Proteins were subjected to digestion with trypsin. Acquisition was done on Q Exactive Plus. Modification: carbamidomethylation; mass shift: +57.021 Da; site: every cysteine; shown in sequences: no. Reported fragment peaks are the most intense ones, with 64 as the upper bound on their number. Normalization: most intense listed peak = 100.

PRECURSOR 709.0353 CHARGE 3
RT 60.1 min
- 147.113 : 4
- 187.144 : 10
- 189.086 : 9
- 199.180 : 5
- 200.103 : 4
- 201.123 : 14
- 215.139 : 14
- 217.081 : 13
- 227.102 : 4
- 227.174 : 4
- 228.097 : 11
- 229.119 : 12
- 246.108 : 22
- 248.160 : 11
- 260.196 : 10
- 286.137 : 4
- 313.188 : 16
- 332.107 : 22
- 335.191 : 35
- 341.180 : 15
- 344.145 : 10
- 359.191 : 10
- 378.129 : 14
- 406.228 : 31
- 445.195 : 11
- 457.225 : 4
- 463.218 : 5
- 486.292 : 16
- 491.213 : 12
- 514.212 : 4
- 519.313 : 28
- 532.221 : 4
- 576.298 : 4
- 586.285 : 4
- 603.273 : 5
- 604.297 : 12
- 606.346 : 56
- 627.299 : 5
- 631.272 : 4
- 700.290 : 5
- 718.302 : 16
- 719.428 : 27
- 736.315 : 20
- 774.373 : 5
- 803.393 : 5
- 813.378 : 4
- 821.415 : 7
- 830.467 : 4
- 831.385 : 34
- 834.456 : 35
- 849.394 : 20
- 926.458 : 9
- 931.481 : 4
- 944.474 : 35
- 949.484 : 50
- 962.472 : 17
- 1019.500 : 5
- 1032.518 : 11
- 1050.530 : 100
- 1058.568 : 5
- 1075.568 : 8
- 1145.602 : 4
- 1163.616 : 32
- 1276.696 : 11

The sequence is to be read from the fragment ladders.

The precursor appears at m/z 709.0353 with charge 3+; its neutral mass is 2124.084 Da.

y series | from C-terminus | start H2O + H+ (19.018):
y1 147.113: +128.095 = K
y2 248.160: +101.047 = T
y3 335.191: +87.031 = S
y4 406.228: +71.037 = A
y5 519.313: +113.085 = L/I
y6 606.346: +87.033 = S
y7 719.428: +113.082 = L/I
y8 834.456: +115.028 = D
y9 949.484: +115.028 = D
y10 1050.530: +101.046 = T
y11 1163.616: +113.086 = L/I
y12 1276.696: +113.080 = L/I
MH+ - last y ion: 848.40 = a stretch of undetermined residues

b series, reading in from the N-terminus, initial value a proton (1.007):
b ion 246.108: +245.101 = a mass that would fit M + N
b ion 359.191: +113.083 = L/I
b ion 736.315: +377.124 = a stretch of undetermined residues
b ion 849.394: +113.079 = L/I
b ion 962.472: +113.078 = L/I
b ion 1075.568: +113.096 = L/I

From these steps alone: <gap 245.101>L<gap 377.124>LLLTDDLSLASTK. Mass does not tell L from I, so L stands for either.

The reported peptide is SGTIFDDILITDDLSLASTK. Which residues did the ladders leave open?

245.101 = SGT (calculated 245.101)
377.124 = FDD (calculated 377.122)
Calculated mass 2124.084 Da; observed 2124.084 Da.

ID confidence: 0.99
Peaks accounted for: y1 at 147.113 | int TI-28 at 187.144 | int ST at 189.086 | int IL-28 at 199.180 | int LS at 201.123 | int TI at 215.139 | int TD at 217.081 | int IL at 227.174 | b3-18 at 228.097 | int DI at 229.119 | b3 at 246.108 | y2 at 248.160 | int TDD at 332.107 | y3 at 335.191 | b4-18 at 341.180 | int DDI at 344.145 | b4 at 359.191 | int FDD at 378.129 | y4 at 406.228 | int ITDD at 445.195 | int DDIL at 457.225 | int IFDD at 491.213 | y5 at 519.313 | b6-18 at 603.273 | y6 at 606.346 | b7-18 at 718.302 | y7 at 719.428 | b7 at 736.315 | b8-18 at 831.385 | y8 at 834.456 | b8 at 849.394 | b9-18 at 944.474 | y9 at 949.484 | b9 at 962.472 | y10-18 at 1032.518 | y10 at 1050.530 | b10 at 1075.568 | y11-18 at 1145.602 | y11 at 1163.616 | y12 at 1276.696